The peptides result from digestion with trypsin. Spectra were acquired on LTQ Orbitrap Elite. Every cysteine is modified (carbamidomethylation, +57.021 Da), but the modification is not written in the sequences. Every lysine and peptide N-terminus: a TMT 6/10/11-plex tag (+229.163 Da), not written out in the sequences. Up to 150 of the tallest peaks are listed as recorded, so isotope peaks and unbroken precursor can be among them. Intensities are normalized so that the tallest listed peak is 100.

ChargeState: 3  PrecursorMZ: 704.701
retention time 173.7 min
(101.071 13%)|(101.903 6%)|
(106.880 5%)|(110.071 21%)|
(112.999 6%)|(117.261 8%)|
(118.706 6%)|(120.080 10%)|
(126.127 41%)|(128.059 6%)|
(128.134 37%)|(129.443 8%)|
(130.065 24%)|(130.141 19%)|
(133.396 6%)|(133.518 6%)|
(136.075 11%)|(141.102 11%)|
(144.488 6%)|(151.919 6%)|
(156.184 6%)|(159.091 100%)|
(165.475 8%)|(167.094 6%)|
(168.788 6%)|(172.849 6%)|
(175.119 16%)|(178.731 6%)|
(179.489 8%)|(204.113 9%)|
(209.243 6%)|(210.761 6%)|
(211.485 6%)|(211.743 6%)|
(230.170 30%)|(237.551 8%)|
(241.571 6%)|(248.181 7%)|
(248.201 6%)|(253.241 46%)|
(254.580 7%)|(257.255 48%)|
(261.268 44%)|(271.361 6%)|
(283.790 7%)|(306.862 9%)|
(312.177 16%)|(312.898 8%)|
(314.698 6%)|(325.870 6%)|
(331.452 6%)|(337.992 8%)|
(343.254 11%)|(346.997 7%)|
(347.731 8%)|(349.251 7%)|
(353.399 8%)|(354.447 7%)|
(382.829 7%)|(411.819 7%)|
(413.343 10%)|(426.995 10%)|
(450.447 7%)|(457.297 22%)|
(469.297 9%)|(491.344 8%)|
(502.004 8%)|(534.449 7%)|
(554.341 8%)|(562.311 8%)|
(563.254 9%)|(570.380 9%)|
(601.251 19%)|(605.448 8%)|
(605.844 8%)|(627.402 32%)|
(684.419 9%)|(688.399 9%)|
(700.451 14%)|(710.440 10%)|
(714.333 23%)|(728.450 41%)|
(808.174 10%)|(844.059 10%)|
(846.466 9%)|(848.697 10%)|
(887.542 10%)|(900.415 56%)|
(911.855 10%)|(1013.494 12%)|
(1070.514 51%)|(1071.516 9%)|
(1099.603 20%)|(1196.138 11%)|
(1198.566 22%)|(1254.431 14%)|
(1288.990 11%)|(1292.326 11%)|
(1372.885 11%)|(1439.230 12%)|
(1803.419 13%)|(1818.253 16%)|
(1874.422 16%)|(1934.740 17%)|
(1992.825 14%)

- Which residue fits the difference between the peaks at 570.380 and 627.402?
  The difference is 57.022, which corresponds to glycine (G), residue mass 57.021.

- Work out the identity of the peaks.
  y1 (175.119), y2 (312.177), y4 (601.251), y5 (714.333), y6 (900.415), y7 (1013.494), y8 (1070.514), y9 (1198.566), b1 (343.254), b2 (457.297), b3 (570.380), b4 (627.402), b5 (728.450), b8 (1099.603), b5-H2O (710.440), a5 (700.451), Q immonium (101.071), H immonium (110.071), W immonium (159.091), tag ion (230.170), reporter (126.127), reporter (128.134), reporter (130.141), y8 isotope (1071.516)

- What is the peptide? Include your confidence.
  LNLGTWQGIWLCEHR - 90%

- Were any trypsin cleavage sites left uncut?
  No site was missed.

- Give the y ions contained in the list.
  y1, y2, y4, y5, y6, y7, y8 and y9.

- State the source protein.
  Uncharacterized protein (MGAL_10B047427, A0A8B6DC63), residues 67 to 81.

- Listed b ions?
  b1, b2, b3, b4, b5 and b8.